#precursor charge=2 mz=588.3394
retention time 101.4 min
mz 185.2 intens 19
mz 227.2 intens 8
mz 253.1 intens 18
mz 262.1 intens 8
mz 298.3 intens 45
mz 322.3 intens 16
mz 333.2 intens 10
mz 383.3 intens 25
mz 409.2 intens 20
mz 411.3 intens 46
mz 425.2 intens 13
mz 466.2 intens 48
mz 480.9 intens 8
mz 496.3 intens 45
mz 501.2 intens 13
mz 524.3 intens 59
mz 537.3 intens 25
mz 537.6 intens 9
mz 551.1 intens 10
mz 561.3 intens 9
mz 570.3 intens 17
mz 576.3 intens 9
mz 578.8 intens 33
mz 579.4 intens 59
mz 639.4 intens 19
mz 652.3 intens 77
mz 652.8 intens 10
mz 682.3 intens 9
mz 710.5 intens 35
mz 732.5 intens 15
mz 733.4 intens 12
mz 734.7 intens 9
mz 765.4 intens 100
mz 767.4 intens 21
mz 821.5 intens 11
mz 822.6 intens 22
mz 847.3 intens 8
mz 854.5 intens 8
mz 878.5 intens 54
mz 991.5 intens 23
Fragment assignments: {"y(2) +FR": 322.3, "y(3) +S": 409.2, "y(4) +G": 466.2, "y(5) +A": 537.3, "y(6) +D": 652.3, "y(7) +L": 765.4, "y(8) +L": 878.5, "y(9) +L": 991.5, "y(9) 2+": 496.3, "b(2) +LA": 185.2, "b(3) +L": 298.3, "b(4) +L": 411.3, "b(5) +L": 524.3, "b(6) +D": 639.4, "b(7) +A": 710.5, "b(8) +G": 767.4, "b(9) +S": 854.5, "y(7) 2+ or a(4)": 383.3, "parent-H2O 2+": 579.4}
Proposed peptide: LALLLDAGSFR
Confidence: 0.99
Modified residues: none
Molecular formula: C54H90N14O15
Mass error: -5.7 ppm
Explained intensity: 74%
Bonds covered: 8 of 10
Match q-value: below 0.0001

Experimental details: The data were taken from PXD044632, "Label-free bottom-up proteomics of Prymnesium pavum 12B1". The sample is from Prymnesium parvum. The sample: strain: 12B1; material: lyophilized cell pellet; extract: tryptic peptides (urea/SDS lysate). Protein cleavage by trypsin. Instrument: Orbitrap Fusion; fragmentation: CID. Low-resolution MS/MS; allow 0.5 m/z on fragment masses.